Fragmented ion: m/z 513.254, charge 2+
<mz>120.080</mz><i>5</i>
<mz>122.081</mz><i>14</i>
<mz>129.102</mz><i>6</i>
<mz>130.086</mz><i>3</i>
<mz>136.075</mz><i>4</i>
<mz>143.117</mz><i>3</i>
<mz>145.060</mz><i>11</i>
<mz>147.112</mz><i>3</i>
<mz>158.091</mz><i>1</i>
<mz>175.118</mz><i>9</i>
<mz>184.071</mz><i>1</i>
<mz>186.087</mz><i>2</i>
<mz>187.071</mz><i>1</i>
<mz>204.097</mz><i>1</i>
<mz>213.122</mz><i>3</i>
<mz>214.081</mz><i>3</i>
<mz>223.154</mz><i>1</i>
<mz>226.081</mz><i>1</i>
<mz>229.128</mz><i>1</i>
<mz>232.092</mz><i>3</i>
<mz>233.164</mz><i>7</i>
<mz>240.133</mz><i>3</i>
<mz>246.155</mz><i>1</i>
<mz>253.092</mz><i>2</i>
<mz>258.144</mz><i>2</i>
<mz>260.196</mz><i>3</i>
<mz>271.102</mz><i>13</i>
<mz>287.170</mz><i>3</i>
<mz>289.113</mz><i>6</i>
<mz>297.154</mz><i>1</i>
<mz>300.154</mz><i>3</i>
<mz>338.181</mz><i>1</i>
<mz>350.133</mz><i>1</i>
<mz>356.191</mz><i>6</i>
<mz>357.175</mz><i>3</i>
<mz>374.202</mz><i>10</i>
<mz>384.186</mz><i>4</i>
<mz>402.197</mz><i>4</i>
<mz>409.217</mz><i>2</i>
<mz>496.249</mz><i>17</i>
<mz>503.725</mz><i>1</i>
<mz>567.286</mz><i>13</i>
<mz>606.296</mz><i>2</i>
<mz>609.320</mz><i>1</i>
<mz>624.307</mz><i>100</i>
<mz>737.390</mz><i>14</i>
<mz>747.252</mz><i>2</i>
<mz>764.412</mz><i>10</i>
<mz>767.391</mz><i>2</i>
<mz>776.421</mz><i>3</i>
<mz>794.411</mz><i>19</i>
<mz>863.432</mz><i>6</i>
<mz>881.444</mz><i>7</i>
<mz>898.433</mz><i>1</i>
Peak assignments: 175.118 y1+ +R; 246.155 y2+ +A; 409.217 y3+ +Y; 496.249 y4+ +S; 567.286 y5+ +A; 624.307 y6+ +G; 737.390 y7+ +L; 794.411 y8+ +G; 881.444 y9+ +S; 145.060 b2+ +SG; 232.092 b3+ +S; 289.113 b4+ +G; 402.197 b5+ +L; 158.091 y1-NH3+; 229.128 y2-NH3+; 606.296 y6-H2O+; 863.432 y9-H2O+; 214.081 b3-H2O+; 271.102 b4-H2O+; 384.186 b5-H2O+; 204.097 a3+; 374.202 a5+; 240.133 internal-SGL-H2O; 258.144 internal-SGL; 136.075 Imm-Y
Interpretation: SGSGLGASYAR 99%
PTMs: none
Formula: C42H68N14O16
Theoretical neutral mass: 1024.4938 Da
Intensity explained: 73%
Bond coverage: 9 of 10
Order not fixed by the main ion series: S1-G2

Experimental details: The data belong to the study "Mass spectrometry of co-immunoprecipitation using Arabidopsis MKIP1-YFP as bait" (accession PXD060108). Sample from Arabidopsis thaliana. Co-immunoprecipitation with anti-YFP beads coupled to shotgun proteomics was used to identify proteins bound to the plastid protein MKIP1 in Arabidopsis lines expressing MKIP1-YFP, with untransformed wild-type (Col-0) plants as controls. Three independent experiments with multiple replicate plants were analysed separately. Experimental condition: strain: Col-0; extract: anti-YFP co-immunoprecipitate. Proteolysis was carried out with trypsin. What were the spectra measured on? Q Exactive. Peaks come from MaxQuant's processed lists, in which most multiply charged fragments are given as 1+.